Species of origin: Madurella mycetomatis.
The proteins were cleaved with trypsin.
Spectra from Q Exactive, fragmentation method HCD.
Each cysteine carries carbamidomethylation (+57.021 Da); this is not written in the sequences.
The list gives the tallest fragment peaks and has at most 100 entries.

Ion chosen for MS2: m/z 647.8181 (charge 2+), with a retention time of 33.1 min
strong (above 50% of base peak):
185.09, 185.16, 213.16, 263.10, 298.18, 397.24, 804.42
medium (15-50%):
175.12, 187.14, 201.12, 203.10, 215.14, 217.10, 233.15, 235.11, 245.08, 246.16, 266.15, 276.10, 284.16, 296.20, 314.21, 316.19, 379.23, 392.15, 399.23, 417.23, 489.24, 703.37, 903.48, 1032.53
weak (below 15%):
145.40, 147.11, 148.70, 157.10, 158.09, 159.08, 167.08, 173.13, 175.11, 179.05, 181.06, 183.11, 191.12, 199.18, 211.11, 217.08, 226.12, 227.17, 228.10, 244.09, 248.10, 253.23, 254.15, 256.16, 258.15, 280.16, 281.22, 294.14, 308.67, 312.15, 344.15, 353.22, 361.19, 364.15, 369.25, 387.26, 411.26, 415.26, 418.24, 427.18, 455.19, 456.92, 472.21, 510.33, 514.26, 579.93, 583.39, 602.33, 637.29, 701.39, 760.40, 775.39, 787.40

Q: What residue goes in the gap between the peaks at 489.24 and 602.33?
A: gap=113.09; residue=leucine or isoleucine (L/I); residue mass=113.08

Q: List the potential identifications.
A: FDEVTTLNEAR
Posterior probability: 99%

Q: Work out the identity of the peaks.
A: {"y1-NH3": 158.09, "y1": 175.12, "a2": 235.11, "y2": 246.16, "b2": 263.10, "TTL-H2O internal": 298.18, "TTL internal": 316.19, "a3": 364.15, "b3": 392.15, "VTTL internal": 415.26, "y4-NH3": 472.21, "y4": 489.24, "y5": 602.33, "y6": 703.37, "y7-NH3": 787.40, "y7": 804.42, "y8": 903.48, "y9": 1032.53}

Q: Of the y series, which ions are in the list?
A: y1, y2, y4, y5, y6, y7, y8 and y9.